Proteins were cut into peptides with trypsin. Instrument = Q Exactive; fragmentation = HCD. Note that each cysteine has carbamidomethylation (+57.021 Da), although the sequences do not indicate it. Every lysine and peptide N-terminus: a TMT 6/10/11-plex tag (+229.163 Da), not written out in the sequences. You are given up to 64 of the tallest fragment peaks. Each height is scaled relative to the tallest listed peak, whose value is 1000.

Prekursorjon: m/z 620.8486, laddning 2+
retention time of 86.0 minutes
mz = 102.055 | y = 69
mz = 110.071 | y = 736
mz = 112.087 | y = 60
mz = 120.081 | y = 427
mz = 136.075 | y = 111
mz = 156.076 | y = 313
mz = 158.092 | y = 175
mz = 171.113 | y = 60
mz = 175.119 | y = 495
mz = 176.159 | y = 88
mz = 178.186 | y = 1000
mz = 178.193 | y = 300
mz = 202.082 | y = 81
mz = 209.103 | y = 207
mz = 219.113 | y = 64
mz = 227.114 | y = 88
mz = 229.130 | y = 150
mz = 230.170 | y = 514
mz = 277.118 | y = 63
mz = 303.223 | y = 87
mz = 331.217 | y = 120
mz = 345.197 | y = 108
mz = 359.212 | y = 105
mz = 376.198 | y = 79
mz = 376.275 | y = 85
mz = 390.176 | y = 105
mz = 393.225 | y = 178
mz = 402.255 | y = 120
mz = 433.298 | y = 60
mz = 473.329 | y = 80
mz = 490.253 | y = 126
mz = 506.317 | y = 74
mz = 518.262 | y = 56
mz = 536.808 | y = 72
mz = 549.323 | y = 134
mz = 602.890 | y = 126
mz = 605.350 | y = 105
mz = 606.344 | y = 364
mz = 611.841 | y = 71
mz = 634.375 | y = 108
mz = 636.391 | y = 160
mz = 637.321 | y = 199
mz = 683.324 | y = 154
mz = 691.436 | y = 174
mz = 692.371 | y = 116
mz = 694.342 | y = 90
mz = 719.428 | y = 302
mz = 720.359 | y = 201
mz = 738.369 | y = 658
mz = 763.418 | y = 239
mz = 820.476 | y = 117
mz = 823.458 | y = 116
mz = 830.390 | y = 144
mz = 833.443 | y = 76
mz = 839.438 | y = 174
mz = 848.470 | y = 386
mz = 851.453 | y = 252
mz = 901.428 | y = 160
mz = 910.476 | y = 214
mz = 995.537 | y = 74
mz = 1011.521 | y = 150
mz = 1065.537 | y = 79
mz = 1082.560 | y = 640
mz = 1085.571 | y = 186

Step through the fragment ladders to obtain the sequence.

Converting the precursor at m/z 620.8486 (2+) to neutral mass gives 1239.683 Da.

Take water plus a proton (19.018) as the start and read the y series from the C-terminus:
y1 175.119: +156.101 = R
y3 393.225: +218.106 = a gap, perhaps A + F
y? 692.371: +299.146 = a gap, perhaps L/I + W
y? 839.438: +147.067 = F
y? 910.476: +71.038 = A
The last y ion falls 330.21 short of MH+, which corresponds to T with the terminal +229.16

Starting from a proton (1.007), the b series reads from the N-terminus:
b1 331.217: +330.210 = T with the terminal +229.16
b2 402.255: +71.038 = A
b3 549.323: +147.068 = F
b4 606.344: +57.021 = G
b5 719.428: +113.084 = L/I
b6 848.470: +129.042 = E
b7 995.537: +147.067 = F
The whole peptide (MH+ - H2O) lies 227.14 above the last b ion, matching a gap, perhaps A + R, or L/I + N, or Q + V

From b 995.537, y 175.119 and the neutral mass: 71.04 = A

Answer: the peptide is TAFGIEFAR, with calculated mass 1239.681 Da. The mass differences alone cannot distinguish L from I.

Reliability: 0.99
Ion assignments:
ion	m/z
tag ion	230.170
y1	175.119
immonium F	120.081
b6	848.470
b4	606.344
b5	719.428
y8	910.476
y3	393.225
y1-NH3	158.092
y7	839.438
a5	691.436
y2-NH3	229.130
b3	549.323
b2	402.255
b1	331.217
a6	820.476
y6	692.371
a1	303.223
y3-NH3	376.198
b7	995.537
precursor-H2O++	611.841
immonium E	102.055
immonium R-NH3	112.087